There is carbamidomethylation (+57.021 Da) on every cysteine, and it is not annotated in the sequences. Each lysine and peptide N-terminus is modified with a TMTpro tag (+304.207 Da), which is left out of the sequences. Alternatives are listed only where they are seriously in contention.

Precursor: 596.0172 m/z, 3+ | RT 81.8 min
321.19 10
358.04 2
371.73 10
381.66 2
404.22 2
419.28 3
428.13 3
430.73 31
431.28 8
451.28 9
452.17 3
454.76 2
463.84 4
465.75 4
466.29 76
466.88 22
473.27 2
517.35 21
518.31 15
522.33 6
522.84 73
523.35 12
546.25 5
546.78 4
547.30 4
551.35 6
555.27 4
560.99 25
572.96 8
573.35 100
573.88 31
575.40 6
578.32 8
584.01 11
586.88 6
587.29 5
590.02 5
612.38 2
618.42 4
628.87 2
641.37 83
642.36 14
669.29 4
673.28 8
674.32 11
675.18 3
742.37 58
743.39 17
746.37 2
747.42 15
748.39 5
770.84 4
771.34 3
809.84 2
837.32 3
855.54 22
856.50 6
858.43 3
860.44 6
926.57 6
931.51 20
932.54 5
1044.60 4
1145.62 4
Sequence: ALEELAITPAQVAR (99%)
Mods: only the fixed ones | Cleavages seen: 7 of 13 | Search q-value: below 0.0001 | Protein: Aspartyl/glutamyl-tRNA(Asn/Gln) amidotransferase subunit B (gatB, A0A291QGN3) | Residues: 385-398 | Organism: Streptomyces formicae | Residues whose order the peaks leave open: A1-E3, P9-A10, Q11-R14
Fragment assignments: 321.19 [y6++] | 371.73 [y7++] | 430.73 [b5++] | 463.84 [y9++] | 466.29 [b6++] | 473.27 [y4] | 522.84 [b7++] | 573.35 [b8++] | 618.42 [b3] | 641.37 [y6] | 642.36 [y6 isotope] | 742.37 [y7] | 743.39 [y7 isotope] | 747.42 [b4] | 748.39 [b4 isotope] | 855.54 [y8] | 856.50 [y8 isotope] | 860.44 [b5] | 926.57 [y9] | 931.51 [b6] | 932.54 [b6 isotope] | 1044.60 [b7] | 1145.62 [b8]

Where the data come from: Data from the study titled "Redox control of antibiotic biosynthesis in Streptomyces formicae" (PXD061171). Species of origin: Streptomyces formicae. Sample conditions: material: whole-cell biomass; medium: SFM agar; time: 5 days growth. Proteins were proteolysed with trypsin. Acquisition: CID on Orbitrap Eclipse. Fragment m/z values are accurate only to about 0.5.